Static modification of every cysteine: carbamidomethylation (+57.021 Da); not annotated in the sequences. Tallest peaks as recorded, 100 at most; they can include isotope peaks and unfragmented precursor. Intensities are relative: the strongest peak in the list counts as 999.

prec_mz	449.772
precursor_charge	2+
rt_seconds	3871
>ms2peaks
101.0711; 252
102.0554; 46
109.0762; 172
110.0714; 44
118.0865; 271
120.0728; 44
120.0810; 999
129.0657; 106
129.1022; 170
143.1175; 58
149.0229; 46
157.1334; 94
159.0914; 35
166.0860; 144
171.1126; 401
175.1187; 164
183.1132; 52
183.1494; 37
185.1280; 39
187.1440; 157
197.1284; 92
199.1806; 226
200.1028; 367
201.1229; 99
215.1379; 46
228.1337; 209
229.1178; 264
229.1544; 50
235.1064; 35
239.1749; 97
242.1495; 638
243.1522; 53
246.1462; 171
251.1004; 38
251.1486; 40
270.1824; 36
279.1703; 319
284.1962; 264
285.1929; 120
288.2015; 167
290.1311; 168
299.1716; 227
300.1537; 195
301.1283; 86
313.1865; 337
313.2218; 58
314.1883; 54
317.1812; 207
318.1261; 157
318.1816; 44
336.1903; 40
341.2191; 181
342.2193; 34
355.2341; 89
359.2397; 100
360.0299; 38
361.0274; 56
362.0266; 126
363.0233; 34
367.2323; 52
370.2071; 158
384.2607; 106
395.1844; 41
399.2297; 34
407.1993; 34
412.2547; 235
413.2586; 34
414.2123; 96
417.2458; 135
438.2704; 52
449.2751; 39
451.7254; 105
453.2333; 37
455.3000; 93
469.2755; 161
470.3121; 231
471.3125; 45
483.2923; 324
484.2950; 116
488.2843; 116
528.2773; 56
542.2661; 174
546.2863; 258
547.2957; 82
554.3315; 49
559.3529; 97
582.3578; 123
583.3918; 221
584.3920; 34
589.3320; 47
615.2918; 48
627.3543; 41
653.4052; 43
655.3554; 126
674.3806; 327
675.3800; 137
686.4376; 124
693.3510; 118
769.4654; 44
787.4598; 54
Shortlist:
1. GALAVAVAQV (prob. 99%)
Molecular formula: C40H71N11O12 | Intensity explained: 37% | Bond coverage: 8 of 9 | Peptide ends: one end was not made by the enzyme | Stretches of unproven order: G1-A2
Matched peaks: 118.0865 is y1; 246.1462 is y2; 317.1812 is y3; 129.0657 is b2; 242.1495 is b3; 313.1865 is b4; 412.2547 is b5; 483.2923 is b6; 582.3578 is b7; 228.1337 is y2-H2O; 229.1178 is y2-NH3; 299.1716 is y3-H2O; 300.1537 is y3-NH3; 101.0711 is a2; 285.1929 is a4; 384.2607 is a5; 455.3000 is a6; 270.1824 is int. VAV; 284.1962 is int. LAV; 341.2191 is int. AVAV; 355.2341 is int. ALAV; 370.2071 is int. AVAQ; 243.1522 is b3 iso1; 314.1883 is b4 iso1; 318.1816 is y3 iso1; 342.2193 is int. AVAV iso1; 413.2586 is b5 iso1; 484.2950 is b6 iso1

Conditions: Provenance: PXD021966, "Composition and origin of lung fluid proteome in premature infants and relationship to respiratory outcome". Taxonomy: Homo sapiens. Digested with trypsin. Setup: Q Exactive, HCD.